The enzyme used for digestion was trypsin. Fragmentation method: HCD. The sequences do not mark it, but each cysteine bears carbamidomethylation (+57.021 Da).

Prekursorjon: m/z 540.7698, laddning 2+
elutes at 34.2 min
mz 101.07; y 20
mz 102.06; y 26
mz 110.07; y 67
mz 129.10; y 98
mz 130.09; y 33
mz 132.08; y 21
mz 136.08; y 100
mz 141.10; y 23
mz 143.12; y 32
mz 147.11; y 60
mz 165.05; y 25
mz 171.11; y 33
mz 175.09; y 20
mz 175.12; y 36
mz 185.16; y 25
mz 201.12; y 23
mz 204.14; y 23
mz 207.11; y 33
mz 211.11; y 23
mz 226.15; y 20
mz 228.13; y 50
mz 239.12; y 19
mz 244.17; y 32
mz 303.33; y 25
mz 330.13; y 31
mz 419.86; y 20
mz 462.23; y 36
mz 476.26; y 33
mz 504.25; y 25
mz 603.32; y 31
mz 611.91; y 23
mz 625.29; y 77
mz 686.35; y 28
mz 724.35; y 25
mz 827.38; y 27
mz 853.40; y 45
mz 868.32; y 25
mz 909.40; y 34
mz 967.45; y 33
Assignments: 147.11 y1, 462.23 y4, 625.29 y5, 724.35 y6, 853.40 y7, 967.45 y8, 228.13 b2, 129.10 y1-H2O, 130.09 y1-NH3, 211.11 b2-NH3, 102.06 E immonium, 136.08 Y immonium
Likeliest peptide: INEVYNNSK (confident)
Mods: none
Chemical formula: C46H73N13O17
Calculated monoisotopic mass: 1079.5247 Da
Error: +0.3 ppm
Matched intensity: 45%
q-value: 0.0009
Observed mass: 1079.525 Da
Residues whose order the peaks leave open: N6-S8